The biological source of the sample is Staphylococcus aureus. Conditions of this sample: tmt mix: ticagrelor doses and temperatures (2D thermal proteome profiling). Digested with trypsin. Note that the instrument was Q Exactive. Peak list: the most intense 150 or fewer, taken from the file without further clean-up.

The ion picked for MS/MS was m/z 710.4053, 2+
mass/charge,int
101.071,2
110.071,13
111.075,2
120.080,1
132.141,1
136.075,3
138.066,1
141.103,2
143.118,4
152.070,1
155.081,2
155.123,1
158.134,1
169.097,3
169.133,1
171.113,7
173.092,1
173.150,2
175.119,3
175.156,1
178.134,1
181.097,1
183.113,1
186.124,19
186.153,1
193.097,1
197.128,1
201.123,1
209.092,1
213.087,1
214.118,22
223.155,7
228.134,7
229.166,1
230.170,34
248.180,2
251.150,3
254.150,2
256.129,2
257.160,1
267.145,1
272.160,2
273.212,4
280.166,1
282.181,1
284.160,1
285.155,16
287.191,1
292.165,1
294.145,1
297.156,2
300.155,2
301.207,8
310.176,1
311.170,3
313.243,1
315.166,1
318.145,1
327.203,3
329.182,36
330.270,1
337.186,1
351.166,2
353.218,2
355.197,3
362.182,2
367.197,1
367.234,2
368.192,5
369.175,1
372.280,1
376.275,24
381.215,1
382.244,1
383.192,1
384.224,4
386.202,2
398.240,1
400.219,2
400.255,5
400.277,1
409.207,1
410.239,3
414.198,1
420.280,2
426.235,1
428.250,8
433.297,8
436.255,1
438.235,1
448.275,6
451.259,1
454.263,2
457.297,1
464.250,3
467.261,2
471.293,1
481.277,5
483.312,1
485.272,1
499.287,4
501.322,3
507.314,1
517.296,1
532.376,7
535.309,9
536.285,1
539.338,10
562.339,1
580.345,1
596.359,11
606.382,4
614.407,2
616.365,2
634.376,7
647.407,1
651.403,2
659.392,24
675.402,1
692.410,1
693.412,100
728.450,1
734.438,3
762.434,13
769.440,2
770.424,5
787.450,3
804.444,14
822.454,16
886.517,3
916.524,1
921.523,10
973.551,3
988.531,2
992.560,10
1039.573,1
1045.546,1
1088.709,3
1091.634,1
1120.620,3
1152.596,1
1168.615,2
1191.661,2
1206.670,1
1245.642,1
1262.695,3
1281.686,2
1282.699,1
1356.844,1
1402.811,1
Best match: TINVAVEPGYK(tmt)
Confidence: secure, 99%
Mods: a TMT 6/10/11-plex tag on K11; Calculated monoisotopic mass: 1418.7972 Da; Share of listed intensity explained: 59%; Cleavages seen: 8 of 10; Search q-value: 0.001; Precursor neutral mass: 1418.796 Da; Residues the ladder does not order: T1-N3
Fragment matches:
mz,ion
376.275,y1
539.338,y2
596.359,y3
693.412,y4
822.454,y5
921.523,y6
992.560,y7
1091.634,y8
329.182,b3
428.250,b4
499.287,b5
675.402,y4-H2O
804.444,y5-H2O
197.128,b2-H2O
311.170,b3-H2O
410.239,b4-H2O
481.277,b5-H2O
580.345,b6-H2O
400.255,a4
471.293,a5
143.118,int VA-CO
155.081,int PG
171.113,int VA
186.124,int NV-CO
214.118,int NV
228.134,int IN
285.155,int NVA
300.155,int AVE
318.145,int PGY
327.203,int INV
383.192,int VEPG
384.224,int NVAV
398.240,int INVA
136.075,imm. Y
230.170,tag ion